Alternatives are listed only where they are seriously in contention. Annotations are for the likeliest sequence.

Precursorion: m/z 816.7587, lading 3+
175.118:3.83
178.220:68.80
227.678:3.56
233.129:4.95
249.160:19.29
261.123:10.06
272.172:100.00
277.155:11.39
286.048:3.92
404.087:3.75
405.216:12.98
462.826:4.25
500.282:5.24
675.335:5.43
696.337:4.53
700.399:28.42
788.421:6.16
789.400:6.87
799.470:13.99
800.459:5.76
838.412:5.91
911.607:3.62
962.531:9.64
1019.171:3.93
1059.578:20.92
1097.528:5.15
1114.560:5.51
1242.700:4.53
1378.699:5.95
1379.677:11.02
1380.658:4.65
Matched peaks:
- y1 +R, 175.118
- y2 +P, 272.172
- y4 +LD, 500.282
- y6 +SI, 700.399
- y7 +V, 799.470
- y8 +Y, 962.531
- y9 +P, 1059.578
- y12 +GDF, 1378.699
- b2 +YI, 277.155
- b3 +Q, 405.216
- a2, 249.160
- internal PY-CO, 233.129
- internal PY, 261.123
Proposed peptide: YIQFYK(gg)LGDFPYVSILDPR (confident)
Modified residues: a diglycine remnant of ubiquitin on K6
Monoisotopic mass: 2447.2525 Da
Backbone bonds with an ion: 10 of 18
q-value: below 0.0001
Protein match: UBX domain-containing protein 7 (UBXN7, O94888)
Residues: 216-234
Protein's organism: Homo sapiens
Observed mass: 2447.254 Da

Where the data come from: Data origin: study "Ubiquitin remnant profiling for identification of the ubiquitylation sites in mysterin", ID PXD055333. The sample was sourced from Homo sapiens. The sample: strain: HEK293T; material: cells; genotype: mysterin RZ finger mutant (H4509A) overexpression; extract: K-ε-GG ubiquitin remnant peptide enrichment. enzyme=trypsin. Peptides were fragmented with HCD and the spectra were recorded on Orbitrap Fusion Lumos.